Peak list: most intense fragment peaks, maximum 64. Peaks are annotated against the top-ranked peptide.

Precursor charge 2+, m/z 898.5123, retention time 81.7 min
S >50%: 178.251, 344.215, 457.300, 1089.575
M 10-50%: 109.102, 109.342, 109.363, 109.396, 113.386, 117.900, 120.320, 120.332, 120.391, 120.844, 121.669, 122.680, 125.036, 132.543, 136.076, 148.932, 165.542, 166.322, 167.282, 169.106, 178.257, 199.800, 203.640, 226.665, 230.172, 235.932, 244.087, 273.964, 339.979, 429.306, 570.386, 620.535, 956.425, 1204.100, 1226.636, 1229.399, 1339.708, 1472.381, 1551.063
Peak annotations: y9+ = 1089.575; y10+ +H = 1226.636; y11+ +I = 1339.708; b1+ +(+229.16)-N = 344.215; b2+ +L = 457.300; b3+ +I = 570.386; a2+ = 429.306; imm. Y = 136.076; tag ion = 230.172
Peptide: (+229.16)-NLIHPQILENGYR
How sure: very likely
Molecular formula: C78[13C]4H131N22[15N]O22
Calculated monoisotopic mass: 1794.9944 Da
Precursor error: +8.7 ppm
Explained intensity: 36%
Backbone bonds with an ion: 4 of 12
Organism: Desulfitobacterium hafniense
Neutral mass: 1795.010 Da
Residues the ladder does not order: P5-R13

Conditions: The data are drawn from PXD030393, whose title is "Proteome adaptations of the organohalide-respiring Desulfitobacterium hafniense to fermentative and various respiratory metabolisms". The sample under study is from Desulfitobacterium hafniense DCB-2. Experimental condition: strain: DCB-2; material: cells; extract: OFF-Gel peptide fraction; fraction: 09. Digest: trypsin. Which instrument and fragmentation? Orbitrap Fusion Lumos and HCD.